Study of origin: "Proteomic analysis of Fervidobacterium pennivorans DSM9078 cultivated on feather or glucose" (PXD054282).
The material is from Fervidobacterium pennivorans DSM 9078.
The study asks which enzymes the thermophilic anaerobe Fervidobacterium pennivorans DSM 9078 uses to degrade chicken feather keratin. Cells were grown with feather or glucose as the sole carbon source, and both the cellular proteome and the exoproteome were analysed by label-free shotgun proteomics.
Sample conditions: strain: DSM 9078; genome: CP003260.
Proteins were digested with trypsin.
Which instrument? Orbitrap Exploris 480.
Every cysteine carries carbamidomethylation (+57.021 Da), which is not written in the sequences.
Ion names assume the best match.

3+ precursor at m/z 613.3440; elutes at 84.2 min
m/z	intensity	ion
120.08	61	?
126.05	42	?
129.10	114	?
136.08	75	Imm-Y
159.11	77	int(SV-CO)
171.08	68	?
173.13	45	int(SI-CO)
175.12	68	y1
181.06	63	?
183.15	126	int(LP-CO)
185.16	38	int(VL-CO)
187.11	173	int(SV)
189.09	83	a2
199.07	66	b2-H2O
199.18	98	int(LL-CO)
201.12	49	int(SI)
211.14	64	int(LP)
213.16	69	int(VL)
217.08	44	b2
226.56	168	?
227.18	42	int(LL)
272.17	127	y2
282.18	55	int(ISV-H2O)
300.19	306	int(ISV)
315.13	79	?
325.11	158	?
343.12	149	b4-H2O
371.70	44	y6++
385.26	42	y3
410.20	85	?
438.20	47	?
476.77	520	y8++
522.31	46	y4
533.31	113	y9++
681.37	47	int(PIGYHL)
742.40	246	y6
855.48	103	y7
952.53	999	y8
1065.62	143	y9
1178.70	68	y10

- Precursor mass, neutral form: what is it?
  The m/z less the proton mass (1.00728), all multiplied by 3, is 1837.010 Da.

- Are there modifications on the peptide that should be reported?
  Negative.

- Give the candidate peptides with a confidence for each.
  1. ESGSISVLLPIGYHLPR: 0.99

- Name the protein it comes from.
  DUF2194 domain-containing protein (Ferpe_0917, H9UBY5), residues 687 to 703.